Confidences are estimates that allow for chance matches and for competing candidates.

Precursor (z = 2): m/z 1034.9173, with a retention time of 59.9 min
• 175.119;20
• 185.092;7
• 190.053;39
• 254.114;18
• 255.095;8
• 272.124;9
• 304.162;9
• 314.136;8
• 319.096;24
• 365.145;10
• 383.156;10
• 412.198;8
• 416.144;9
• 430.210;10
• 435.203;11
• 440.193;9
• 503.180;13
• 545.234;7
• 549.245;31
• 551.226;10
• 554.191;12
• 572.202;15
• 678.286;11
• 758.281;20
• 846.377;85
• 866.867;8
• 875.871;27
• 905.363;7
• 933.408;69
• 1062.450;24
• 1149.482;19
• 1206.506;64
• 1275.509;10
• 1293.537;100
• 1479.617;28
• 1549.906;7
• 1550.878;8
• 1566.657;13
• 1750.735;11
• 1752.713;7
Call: [Acetyl]-M[Oxidation]EPSSWSGSESPAENMER
Reliability: 0.99
Modifications: acetylation on the N-terminus and oxidation on M1; Monoisotopic mass: 2067.8150 Da; Precursor mass error: +2.4 ppm; Explained intensity: 87%; Bond coverage: 16 of 17; From protein: Transcriptional enhancer factor TEF-1 (TEAD1, P28347); Location: 1-18; Organism: Homo sapiens
Peaks accounted for:
ion	m/z
y12	1293.54
y7	846.38
y8	933.41
y11	1206.51
b1	190.05
y4	549.25
y13	1479.62
y16²⁺	875.87
y9	1062.45
b2	319.10
b6-H2O	758.28
y1	175.12
y10	1149.48
PSS-H2O internal	254.11
b5-H2O	572.20
y14	1566.66
b4	503.18
y16	1750.74
y3	435.20
y5	678.29
y2	304.16
PSS internal	272.12
b3	416.14
EPS internal	314.14
b2-CH4SO	255.10
y16-H2O²⁺	866.87
PS internal	185.09
PSSWS internal	545.23

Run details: The sample was taken from Homo sapiens. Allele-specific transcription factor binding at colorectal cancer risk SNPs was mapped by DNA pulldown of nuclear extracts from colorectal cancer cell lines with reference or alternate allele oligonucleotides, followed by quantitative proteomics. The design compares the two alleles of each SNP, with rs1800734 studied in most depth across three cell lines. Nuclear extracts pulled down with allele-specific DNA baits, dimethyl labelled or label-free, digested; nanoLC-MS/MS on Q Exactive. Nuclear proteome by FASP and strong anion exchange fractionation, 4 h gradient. Proteolytic enzyme: trypsin. Dissociation method: HCD.